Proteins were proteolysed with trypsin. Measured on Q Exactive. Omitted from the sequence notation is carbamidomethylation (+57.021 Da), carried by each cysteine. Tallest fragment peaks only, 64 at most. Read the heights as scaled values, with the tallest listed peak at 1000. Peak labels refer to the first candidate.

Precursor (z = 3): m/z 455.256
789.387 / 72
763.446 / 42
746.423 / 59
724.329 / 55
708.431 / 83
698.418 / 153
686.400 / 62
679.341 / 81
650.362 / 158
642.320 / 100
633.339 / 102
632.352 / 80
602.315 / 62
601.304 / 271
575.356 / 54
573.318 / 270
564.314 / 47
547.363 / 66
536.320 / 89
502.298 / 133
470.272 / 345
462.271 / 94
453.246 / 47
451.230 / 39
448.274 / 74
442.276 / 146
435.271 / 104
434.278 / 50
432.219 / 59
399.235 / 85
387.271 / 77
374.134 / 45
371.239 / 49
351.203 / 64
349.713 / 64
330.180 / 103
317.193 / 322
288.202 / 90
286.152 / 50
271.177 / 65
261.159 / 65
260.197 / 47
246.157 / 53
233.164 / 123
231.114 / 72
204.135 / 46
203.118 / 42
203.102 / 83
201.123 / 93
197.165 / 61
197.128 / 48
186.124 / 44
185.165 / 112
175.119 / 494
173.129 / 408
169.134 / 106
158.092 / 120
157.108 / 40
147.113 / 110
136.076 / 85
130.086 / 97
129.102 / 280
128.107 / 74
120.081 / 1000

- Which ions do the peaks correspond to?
  - y1, 175.119
- y2, 288.202
- y3, 435.271
- y4, 536.320
- y5, 650.362
- y6, 763.446
- b2, 286.152
- b3, 399.235
- b4, 470.272
- y1-H2O, 157.108
- y1-NH3, 158.092
- y2-NH3, 271.177
- y5-H2O, 632.352
- y5-NH3, 633.339
- y6-NH3, 746.423
- b4-NH3, 453.246
- a3, 371.239
- a4, 442.276
- internal FI-CO, 233.164
- internal FI, 261.159
- imm F, 120.081

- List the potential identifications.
  REIAMLNTFIR, confident, 99%

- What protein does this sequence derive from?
  Large ribosomal subunit protein uL29 (rpmC, Q73PM4), residues 49 to 59.

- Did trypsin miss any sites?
  Total missed: 1 (after R1).

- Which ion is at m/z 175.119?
  Peak m/z 175.119 -> y1: the last residue (R), charge 1+.